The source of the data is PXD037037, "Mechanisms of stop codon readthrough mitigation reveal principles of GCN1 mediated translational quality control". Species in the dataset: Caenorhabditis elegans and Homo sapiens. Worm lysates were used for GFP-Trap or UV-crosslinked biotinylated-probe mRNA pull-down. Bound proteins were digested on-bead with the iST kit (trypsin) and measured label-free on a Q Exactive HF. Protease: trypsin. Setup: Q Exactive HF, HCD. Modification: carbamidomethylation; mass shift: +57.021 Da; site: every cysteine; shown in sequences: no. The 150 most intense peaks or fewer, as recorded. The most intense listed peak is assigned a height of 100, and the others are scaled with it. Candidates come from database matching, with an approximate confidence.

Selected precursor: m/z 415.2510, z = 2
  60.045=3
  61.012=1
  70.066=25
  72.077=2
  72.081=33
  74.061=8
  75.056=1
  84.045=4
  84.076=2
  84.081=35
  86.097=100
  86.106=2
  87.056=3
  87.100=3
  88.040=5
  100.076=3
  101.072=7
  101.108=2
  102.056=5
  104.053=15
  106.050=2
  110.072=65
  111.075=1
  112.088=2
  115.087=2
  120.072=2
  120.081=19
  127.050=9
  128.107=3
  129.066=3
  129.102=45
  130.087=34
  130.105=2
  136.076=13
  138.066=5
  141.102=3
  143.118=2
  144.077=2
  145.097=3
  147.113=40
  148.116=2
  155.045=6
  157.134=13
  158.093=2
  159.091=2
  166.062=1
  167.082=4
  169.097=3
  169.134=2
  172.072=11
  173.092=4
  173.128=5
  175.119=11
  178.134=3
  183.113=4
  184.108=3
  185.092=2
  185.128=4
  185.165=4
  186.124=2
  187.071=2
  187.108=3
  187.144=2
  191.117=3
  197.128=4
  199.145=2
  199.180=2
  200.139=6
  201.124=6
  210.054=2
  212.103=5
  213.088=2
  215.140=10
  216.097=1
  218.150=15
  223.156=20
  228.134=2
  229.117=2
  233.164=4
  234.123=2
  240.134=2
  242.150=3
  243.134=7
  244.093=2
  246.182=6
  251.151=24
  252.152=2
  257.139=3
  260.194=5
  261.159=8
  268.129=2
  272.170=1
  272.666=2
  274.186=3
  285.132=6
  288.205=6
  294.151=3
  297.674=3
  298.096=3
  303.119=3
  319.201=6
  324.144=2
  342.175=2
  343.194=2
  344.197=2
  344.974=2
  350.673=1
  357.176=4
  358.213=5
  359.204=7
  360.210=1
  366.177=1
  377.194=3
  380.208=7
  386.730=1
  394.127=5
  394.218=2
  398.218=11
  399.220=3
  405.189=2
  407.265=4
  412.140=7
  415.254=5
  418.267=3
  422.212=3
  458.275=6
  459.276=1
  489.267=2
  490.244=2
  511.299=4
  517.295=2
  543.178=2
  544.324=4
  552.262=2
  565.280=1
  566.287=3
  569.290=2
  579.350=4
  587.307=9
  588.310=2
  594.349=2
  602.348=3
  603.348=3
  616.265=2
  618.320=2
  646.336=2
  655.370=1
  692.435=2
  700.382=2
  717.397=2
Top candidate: HLFLTAK - confident
Theoretical neutral mass: 828.4858 Da
Error: +2.0 ppm
Share of listed intensity explained: 53%
Cleavages seen: 6 of 6
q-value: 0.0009
Protein match: Obg-like ATPase 1 (ola-1, P91917)
Taxon: Caenorhabditis elegans
Fragment matches: 74.06: immonium T; 84.08: immonium K-NH3; 86.10: immonium L/I; 87.10: immonium L/I 13C; 101.11: immonium K; 110.07: immonium H; 111.08: immonium H 13C; 120.08: immonium F; 129.10: y1-H2O; 130.09: y1-NH3; 130.11: y1-H2O 13C; 145.10: int TA-CO; 147.11: y1; 148.12: y1 13C; 173.09: int TA; 187.14: int LT-CO; 197.13: int LT-H2O; 200.14: y2-H2O; 201.12: y2-NH3; 215.14: int LT; 218.15: y2; 223.16: a2; 233.16: int LF-CO; 251.15: b2; 252.15: b2 13C; 261.16: int LF; 297.67: b5-H2O++; 319.20: y3; 380.21: b3-H2O; 398.22: b3; 399.22: b3 13C; 415.25: prec++; 511.30: b4; 579.35: y5; 692.44: y6